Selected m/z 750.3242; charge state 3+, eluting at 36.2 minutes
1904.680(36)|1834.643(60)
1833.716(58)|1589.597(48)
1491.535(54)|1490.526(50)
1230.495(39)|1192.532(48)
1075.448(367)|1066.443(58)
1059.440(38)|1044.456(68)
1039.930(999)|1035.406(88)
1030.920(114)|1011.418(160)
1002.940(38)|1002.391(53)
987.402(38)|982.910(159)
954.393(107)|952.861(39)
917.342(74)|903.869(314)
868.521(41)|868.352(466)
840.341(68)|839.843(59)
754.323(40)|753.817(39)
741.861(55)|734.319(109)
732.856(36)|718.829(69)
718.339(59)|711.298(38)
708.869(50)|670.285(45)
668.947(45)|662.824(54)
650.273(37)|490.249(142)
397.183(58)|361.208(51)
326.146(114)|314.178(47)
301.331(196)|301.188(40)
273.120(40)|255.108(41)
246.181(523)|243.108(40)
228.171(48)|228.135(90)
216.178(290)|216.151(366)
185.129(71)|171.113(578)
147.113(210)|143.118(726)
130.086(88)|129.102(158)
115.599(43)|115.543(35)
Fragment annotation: 129.102 [y1-H2O]; 130.086 [y1-NH3]; 143.118 [a2]; 147.113 [y1]; 171.113 [b2]; 228.135 [b3]; 228.171 [y2-H2O]; 243.108 [internal-AGGG]; 246.181 [y2]; 273.120 [internal-GGGT]; 361.208 [y3]; 490.249 [y4]; 734.319 [y6]; 753.817 [y12 2+]; 754.323 [y12 2+ isotope]; 839.843 [y14 2+]; 840.341 [y14 2+ isotope]; 868.352 [y15 2+]; 903.869 [y16 2+]; 954.393 [y17 2+]; 982.910 [y18 2+]; 1002.391 [b20 2+]; 1011.418 [y19 2+]; 1030.920 [y20-H2O 2+]; 1035.406 [y9]; 1039.930 [y20 2+]; 1066.443 [y21-H2O 2+]; 1075.448 [y21 2+]
Likeliest peptide: VAGGGTAGGDRWEGEDEDEDVK (very high)
Mods: none; Elemental formula: C91H137N27O40; Theoretical neutral mass: 2247.9516 Da; Precursor error: -0.4 ppm; Share of listed intensity explained: 70%; Bonds covered: 15 of 21; Residues whose order the peaks leave open: G9-D10, R11-E13, G14-D16, E17-D18

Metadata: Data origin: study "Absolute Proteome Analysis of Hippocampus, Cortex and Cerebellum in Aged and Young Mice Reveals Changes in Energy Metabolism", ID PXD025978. Sample from Mus musculus. Recorded for this sample: strain: C57BL/10J; extract: SDS lysate, MED FASP LysC and trypsin digest. Protease for the digest: trypsin. Run on Q Exactive HF, fragmented with HCD.